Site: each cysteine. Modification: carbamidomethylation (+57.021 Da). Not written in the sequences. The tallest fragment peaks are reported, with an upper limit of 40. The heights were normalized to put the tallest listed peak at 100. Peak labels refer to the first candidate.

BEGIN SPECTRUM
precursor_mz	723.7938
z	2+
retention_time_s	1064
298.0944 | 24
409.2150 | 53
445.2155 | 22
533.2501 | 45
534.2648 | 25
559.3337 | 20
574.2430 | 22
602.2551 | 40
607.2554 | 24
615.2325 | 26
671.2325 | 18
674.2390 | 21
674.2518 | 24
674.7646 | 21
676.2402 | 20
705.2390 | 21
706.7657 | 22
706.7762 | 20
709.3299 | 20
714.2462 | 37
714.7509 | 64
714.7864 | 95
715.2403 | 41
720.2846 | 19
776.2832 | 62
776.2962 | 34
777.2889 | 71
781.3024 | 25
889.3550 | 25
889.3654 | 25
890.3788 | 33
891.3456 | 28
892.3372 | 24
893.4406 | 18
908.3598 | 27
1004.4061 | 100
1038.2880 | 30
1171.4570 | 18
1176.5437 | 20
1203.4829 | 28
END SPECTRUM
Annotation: y5 (533.2501), y6 +Y(+79.97) (776.2832), y7 +L (889.3654), y8 +D (1004.4061), y10 +AQ (1203.4829), y10 2+ (602.2551), prec-H2O 2+ (714.7864)
Ranked matches:
1. QDAQDLY(+79.97)EAGEK 0.90
Elemental formula: C57H88N15O27P; Theoretical neutral mass: 1445.5712 Da; Error: +1.3 ppm; Share of listed intensity explained: 30%; Bond coverage: 5 of 11; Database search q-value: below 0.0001; Residues whose order the peaks leave open: Q1-D2, A3-Q4, E8-K12

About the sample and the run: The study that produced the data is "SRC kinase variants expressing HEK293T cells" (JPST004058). Organism: Homo sapiens. Recorded for this sample: strain: HEK293T; material: cell lysate; extract: TiO2 phosphopeptide enrichment. Proteins were digested with trypsin.